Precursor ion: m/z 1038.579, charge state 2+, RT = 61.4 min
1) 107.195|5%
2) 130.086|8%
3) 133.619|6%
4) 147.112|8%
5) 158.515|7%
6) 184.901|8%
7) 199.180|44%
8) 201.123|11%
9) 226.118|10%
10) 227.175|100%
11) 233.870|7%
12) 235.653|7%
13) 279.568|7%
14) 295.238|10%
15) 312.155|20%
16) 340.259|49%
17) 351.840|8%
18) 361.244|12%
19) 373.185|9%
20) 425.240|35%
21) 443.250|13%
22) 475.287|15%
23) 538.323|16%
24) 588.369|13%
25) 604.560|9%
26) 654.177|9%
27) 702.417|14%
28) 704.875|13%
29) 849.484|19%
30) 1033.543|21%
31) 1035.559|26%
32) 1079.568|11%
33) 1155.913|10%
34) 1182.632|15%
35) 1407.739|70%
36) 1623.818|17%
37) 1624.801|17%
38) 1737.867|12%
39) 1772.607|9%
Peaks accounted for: 227.175 b2; 1407.739 y11; 340.259 b3; 199.180 a2; 1035.559 y8; 849.484 y7; 1623.818 y13; 475.287 y4; 1182.632 y9; 702.417 y6; 443.250 int. LLSE; 588.369 y5; 361.244 y3; 201.123 int. LS; 226.118 int. PQ; 373.185 int. PQF; 130.086 y1-NH3; 147.112 y1
Top candidate: LILLSEPQFWFNLNTLK
Probability: 0.99
Mods: none | Formula: C101H154N22O25 | Monoisotopic mass: 2075.1455 Da | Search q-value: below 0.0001 | Precursor neutral mass: 2075.143 Da | Residues the ladder does not order: S5-E6, P7-Q8, T15-L16

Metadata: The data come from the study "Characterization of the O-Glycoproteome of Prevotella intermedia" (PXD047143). Sample from Prevotella intermedia ATCC 25611 = DSM 20706. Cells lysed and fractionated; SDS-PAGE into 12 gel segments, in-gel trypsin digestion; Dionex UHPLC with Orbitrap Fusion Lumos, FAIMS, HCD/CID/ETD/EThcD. Experimental condition: strain: ATCC 25611. Protein cleavage by trypsin. The measurements were made on Orbitrap Fusion Lumos.